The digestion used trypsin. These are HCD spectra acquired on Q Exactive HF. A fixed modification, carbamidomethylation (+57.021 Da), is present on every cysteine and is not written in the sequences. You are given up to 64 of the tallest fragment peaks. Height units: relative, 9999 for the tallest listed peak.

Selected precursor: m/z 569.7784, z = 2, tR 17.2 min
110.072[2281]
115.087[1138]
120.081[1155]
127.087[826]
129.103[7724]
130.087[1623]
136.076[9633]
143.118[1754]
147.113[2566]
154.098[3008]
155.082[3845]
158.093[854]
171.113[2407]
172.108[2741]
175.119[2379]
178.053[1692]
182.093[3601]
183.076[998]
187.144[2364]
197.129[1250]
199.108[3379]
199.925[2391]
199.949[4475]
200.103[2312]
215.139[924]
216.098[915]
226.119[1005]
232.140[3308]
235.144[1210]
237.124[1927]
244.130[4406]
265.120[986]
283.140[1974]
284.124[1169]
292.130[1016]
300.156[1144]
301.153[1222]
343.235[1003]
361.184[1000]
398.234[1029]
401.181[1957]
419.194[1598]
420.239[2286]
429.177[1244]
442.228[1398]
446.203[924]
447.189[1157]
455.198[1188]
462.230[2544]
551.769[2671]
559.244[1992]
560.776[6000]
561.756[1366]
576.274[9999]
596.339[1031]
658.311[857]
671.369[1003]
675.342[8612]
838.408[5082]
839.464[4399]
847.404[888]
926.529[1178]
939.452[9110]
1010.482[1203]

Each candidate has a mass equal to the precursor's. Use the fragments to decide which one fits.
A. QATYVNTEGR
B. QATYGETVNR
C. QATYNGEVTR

A
Compare the matched b and y ions: 11 for A, 7 for B and 7 for C.

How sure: 99%
Fragment matches: 175.12 = y1, 232.14 = y2, 361.18 = y3, 462.23 = y4, 576.27 = y5, 675.34 = y6, 838.41 = y7, 939.45 = y8, 1010.48 = y9, 200.10 = b2, 301.15 = b3, 158.09 = y1-NH3, 559.24 = y5-NH3, 658.31 = y6-NH3, 182.09 = b2-H2O, 183.08 = b2-NH3, 283.14 = b3-H2O, 284.12 = b3-NH3, 446.20 = b4-H2O, 447.19 = b4-NH3, 172.11 = a2, 560.78 = p-H2O²⁺, 216.10 = internal-NT, 237.12 = internal-TY-CO, 265.12 = internal-TY, 136.08 = immonium Y